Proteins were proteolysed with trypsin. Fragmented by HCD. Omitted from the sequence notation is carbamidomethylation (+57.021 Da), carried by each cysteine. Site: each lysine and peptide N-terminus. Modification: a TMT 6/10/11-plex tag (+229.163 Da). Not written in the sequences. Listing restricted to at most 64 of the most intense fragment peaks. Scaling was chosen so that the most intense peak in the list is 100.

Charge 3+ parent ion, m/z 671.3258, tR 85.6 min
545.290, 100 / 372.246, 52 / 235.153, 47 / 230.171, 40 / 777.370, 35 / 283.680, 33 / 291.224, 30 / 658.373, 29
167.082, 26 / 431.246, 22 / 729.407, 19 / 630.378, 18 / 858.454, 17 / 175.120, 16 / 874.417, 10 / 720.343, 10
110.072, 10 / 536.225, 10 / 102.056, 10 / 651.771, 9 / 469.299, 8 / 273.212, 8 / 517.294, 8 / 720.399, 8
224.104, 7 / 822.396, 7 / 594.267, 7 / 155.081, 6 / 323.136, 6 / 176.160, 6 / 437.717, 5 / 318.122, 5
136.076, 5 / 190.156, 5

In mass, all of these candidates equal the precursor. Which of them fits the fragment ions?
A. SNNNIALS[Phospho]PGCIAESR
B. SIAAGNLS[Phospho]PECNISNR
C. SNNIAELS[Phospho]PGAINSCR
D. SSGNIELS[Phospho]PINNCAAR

C, that is, SNNIAELS[Phospho]PGAINSCR. Count of matched b and y ions: 3 for A, 1 for B, 11 for C and 1 for D.

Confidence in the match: secure, 99%
Interpreted peaks: 102.056 = imm(E) | 155.081 = int(PG) | 175.120 = y1 | 230.171 = cleaved tag | 318.122 = y2-NH3 | 431.246 = b2 | 437.717 = y8(2+) | 517.294 = a3 | 536.225 = y4 | 545.290 = b3 | 630.378 = a4 | 658.373 = b4 | 720.343 = y6 | 729.407 = b5 | 777.370 = y7 | 858.454 = b6 | 874.417 = y8